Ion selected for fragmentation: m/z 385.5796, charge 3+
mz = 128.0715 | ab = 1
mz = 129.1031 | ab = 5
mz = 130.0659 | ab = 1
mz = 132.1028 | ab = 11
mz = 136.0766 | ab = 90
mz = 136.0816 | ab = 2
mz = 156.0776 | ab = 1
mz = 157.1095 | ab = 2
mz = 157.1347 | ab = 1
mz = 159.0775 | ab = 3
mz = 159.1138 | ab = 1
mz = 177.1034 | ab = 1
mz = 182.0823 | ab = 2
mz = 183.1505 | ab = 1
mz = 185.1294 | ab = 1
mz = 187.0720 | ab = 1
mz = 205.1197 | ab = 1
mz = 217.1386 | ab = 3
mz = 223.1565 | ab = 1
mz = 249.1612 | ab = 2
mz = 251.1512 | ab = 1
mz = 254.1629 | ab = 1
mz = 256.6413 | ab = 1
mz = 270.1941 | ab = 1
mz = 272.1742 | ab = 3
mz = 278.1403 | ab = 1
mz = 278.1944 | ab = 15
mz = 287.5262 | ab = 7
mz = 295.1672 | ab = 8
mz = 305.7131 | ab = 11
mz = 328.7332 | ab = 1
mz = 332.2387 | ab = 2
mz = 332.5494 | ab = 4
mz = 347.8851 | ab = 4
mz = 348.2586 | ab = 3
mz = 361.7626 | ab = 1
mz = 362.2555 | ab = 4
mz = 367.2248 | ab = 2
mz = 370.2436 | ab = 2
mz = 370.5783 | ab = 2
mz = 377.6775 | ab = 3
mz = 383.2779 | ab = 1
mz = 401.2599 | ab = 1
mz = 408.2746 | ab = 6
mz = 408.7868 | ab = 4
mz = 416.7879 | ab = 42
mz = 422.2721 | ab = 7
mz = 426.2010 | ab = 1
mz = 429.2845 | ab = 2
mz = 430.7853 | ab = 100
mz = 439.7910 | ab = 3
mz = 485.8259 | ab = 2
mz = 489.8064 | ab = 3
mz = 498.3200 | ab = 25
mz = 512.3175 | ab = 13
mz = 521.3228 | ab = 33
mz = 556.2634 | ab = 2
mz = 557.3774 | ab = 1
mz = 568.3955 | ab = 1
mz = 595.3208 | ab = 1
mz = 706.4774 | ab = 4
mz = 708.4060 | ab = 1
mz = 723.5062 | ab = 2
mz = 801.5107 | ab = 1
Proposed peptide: RLLARLHYI
Assignment confidence: near certain
Alternatives: none close
Modified residues: none
Chemical formula: C54H91N17O11
Intensity explained: 55%
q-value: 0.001
Taxon: Homo sapiens
Neutral mass: 1153.717 Da
Peak annotations: 132.1028 [y1] | 295.1672 [y2] | 270.1941 [b2] | 383.2779 [b3] | 305.7131 [b5^2] | 723.5062 [b6] | 362.2555 [b6^2] | 430.7853 [b7^2] | 512.3175 [b8^2] | 706.4774 [b6-17] | 422.2721 [b7-17^2] | 157.1347 [int LA-28] | 185.1294 [int LA] | 223.1565 [int LH-28] | 251.1512 [int LH] | 136.0766 [imm. Y]

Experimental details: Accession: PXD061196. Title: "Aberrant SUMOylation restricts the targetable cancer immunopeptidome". Sample organism: Homo sapiens. Experimental condition: strain: Karpas-1106P; material: cells (cell line); health: primary mediastinal large B-cell lymphoma; extract: HLA class-I bound peptides (W6/32 immunopurification). The spectra come from peptides that were not subjected to protease digestion. Acquisition details: instrument Q Exactive, fragmentation HCD.